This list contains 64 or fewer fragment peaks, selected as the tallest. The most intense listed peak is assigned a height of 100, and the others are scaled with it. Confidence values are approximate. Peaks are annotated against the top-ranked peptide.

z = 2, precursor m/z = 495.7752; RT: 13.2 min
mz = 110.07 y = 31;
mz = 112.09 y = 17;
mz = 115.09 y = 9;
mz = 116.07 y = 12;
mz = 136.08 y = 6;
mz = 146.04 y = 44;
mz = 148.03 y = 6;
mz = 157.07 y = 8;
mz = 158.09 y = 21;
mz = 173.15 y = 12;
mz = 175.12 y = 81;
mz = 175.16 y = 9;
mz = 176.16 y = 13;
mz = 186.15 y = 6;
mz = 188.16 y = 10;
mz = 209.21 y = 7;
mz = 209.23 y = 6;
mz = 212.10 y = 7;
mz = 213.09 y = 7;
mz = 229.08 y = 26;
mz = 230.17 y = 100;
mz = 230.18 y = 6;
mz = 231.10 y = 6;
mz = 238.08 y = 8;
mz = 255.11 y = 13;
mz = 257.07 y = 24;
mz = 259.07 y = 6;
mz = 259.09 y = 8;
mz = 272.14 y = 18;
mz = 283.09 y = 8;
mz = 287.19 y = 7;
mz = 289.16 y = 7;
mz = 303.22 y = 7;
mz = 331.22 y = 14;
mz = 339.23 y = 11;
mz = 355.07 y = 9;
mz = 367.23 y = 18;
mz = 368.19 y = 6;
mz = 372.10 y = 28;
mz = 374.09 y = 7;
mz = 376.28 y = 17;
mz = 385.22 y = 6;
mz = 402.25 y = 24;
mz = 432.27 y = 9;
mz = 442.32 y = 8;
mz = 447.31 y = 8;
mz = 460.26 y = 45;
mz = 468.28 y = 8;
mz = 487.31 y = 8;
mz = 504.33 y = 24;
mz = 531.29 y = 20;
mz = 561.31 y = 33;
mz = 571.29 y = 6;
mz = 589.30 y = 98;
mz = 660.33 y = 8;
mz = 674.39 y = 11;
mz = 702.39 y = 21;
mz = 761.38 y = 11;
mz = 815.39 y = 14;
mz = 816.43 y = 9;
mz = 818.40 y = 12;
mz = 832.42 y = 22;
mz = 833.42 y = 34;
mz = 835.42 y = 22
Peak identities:
ion	m/z
y1	175.12
y4	402.25
y5	531.29
b1	331.22
b2	460.26
b3	589.30
b6	816.43
y1-NH3	158.09
y4-NH3	385.22
b3-H2O	571.29
a1	303.22
a2	432.27
a3	561.31
imm. R-NH3	112.09
tag ion	230.17
Shortlist:
1. (tmt)-TEEAVGR, probable, 95%
Chemical formula: C38[13C]4H72N11[15N]O15
Calculated monoisotopic mass: 989.5345 Da
Mass error: +1.4 ppm
Bond coverage: 4 of 6
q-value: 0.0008
Protein: Serine/threonine-protein phosphatase 6 regulatory subunit 2 (PPP6R2, O75170)
Protein positions: 861-867
Taxon: Homo sapiens
Observed mass: 989.536 Da

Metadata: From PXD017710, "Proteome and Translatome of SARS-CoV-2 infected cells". The sample originates from Homo sapiens. Sample conditions: run type: fraction series; material: cells; fraction: 7. For digestion, trypsin was used. Note that the data were acquired on Q Exactive HF with HCD fragmentation.